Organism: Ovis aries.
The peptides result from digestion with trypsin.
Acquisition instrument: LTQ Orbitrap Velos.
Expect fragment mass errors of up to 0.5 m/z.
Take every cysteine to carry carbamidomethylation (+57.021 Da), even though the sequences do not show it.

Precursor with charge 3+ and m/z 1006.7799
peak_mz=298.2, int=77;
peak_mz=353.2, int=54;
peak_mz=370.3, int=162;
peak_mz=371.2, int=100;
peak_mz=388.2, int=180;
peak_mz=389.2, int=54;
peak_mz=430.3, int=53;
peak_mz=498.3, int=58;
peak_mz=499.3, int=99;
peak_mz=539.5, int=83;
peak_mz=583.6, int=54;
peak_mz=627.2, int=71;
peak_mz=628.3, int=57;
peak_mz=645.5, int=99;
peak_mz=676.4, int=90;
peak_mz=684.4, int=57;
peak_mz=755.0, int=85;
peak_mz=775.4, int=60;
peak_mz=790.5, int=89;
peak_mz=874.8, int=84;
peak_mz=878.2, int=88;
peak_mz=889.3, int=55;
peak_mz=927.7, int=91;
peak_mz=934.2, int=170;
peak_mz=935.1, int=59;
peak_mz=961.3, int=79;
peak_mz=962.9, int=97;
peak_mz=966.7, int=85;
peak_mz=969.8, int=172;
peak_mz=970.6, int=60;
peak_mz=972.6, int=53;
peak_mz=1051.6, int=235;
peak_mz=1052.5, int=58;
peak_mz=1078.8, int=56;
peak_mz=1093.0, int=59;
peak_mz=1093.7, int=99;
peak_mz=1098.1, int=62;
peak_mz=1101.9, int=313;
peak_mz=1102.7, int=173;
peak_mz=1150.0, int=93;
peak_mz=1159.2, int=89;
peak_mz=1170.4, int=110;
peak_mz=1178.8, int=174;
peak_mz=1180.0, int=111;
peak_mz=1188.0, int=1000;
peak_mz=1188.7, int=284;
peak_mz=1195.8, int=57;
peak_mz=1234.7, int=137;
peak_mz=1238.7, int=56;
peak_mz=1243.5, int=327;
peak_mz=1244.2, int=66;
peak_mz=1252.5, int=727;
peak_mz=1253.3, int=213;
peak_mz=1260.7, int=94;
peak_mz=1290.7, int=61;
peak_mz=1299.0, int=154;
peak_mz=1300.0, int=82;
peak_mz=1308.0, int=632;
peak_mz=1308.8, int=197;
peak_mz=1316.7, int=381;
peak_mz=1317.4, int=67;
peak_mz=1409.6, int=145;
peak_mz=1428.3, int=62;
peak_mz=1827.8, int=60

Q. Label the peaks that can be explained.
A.
  370.3 b3-H2O
  388.2 b3
  389.2 b3 isotope
  498.3 b4-H2O
  499.3 b4-NH3
  539.5 y4
  627.2 b5-H2O
  645.5 b5
  676.4 y5
  684.4 b6-H2O
  755.0 y12^2+
  790.5 y6
  927.7 y7
  934.2 y15^2+
  969.8 y16^2+
  1101.9 y18^2+
  1150.0 y19-H2O^2+
  1159.2 y19^2+
  1178.8 y20-H2O^2+
  1188.0 y20^2+
  1243.5 y21-H2O^2+ or y21-NH3^2+
  1252.5 y21^2+
  1409.6 y23^2+

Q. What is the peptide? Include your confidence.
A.
  NSWQEGDTYACVVMHEALHNHYTQK, probability 99%

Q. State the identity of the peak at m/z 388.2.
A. At m/z 388.2 the ion is b3, which denotes the first 3 residues (NSW), charge 1+.

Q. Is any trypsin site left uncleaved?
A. No, none.

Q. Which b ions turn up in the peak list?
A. b3 and b5.